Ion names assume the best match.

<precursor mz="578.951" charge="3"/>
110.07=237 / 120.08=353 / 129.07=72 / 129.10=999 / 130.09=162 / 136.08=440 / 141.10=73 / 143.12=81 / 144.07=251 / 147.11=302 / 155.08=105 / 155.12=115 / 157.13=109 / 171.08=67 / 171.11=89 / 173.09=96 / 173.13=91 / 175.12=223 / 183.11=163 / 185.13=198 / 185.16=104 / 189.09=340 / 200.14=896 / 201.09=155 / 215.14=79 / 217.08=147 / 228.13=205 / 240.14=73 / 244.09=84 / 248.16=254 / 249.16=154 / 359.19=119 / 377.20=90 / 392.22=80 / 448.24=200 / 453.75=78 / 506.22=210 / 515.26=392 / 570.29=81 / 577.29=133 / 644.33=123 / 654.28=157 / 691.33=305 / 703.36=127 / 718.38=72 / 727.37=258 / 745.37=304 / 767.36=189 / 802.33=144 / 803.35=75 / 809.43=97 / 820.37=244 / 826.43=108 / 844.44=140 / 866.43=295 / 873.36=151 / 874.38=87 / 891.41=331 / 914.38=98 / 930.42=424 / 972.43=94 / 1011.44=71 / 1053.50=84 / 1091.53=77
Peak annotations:
147.11 → y1
248.16 → y2
377.20 → y3
448.24 → y4
577.29 → y5
691.33 → y6
820.37 → y7
891.41 → y8
1091.53 → y10
217.08 → b2
644.33 → b6
745.37 → b7
844.44 → b8
129.10 → y1-H2O
130.09 → y1-NH3
359.19 → y3-H2O
803.35 → y7-NH3
874.38 → y8-NH3
727.37 → b7-H2O
826.43 → b8-H2O
189.09 → a2
Candidate sequences:
- DTGEKLTVAENEAETK: 0.99
PTMs: none | Theoretical neutral mass: 1733.8319 Da | Explained intensity: 39% | Bonds covered: 11 of 15 | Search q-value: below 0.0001 | Protein's organism: Homo sapiens

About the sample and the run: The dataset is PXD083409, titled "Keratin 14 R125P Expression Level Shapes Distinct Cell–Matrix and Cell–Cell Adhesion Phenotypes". This one is from Homo sapiens. Recorded for this sample: material: integrin adhesion complexes from keratinocytes; time: 72 h culture; extract: DTBP-crosslinked integrin adhesion complex isolation, in-gel trypsin digestion. The protein sample was treated with trypsin for digestion. Acquisition instrument: Q Exactive HF.